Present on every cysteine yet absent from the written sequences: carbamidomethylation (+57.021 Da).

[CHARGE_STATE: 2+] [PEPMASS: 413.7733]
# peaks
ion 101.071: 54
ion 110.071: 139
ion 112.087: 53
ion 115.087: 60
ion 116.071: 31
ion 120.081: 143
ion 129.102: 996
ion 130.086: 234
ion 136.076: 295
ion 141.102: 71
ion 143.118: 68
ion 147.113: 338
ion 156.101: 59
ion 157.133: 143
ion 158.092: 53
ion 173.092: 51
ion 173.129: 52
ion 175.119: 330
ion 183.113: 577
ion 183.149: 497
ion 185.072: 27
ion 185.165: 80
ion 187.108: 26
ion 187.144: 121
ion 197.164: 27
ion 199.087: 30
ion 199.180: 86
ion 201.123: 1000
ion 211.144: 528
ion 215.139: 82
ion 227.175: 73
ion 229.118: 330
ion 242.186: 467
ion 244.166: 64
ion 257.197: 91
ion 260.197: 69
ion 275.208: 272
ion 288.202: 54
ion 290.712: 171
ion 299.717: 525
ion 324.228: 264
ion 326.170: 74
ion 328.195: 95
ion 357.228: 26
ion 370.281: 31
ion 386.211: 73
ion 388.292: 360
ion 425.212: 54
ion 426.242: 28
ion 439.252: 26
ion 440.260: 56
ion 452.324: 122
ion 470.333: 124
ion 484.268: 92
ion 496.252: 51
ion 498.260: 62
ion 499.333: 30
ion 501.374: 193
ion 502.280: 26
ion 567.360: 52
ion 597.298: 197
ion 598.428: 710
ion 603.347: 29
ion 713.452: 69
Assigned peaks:
147.113  y1
275.208  y2
388.292  y3
501.374  y4
598.428  y5
299.717  y5(2+)
713.452  y6
357.228  y6(2+)
229.118  b2
326.170  b3
439.252  b4
129.102  y1-H2O
130.086  y1-NH3
257.197  y2-H2O
370.281  y3-H2O
201.123  a2
324.228  internal PIL
452.324  internal PILK
Possible identities: {"LDPILKK": "99%"}
Calculated monoisotopic mass: 825.5324 Da; Precursor mass error: -0.4 ppm; Matched intensity: 50%; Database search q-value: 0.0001; Protein match: Oleate-induced peroxisomal protein (NCU06643, F5HDG5); Protein positions: 113-119; Organism: Neurospora crassa; Precursor neutral mass: 825.532 Da

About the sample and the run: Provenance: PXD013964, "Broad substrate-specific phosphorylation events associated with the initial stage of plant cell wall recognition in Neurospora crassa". The biological source of the sample is Neurospora crassa. Experimental condition: strain: FGSC 2489; genotype: wild type; medium: Vogel's salts, pre-grown on 2% sucrose; treatment: glucomannodextrins; dose: 2 mM; time: 2 minute. Protease: trypsin. Instrument | Q Exactive.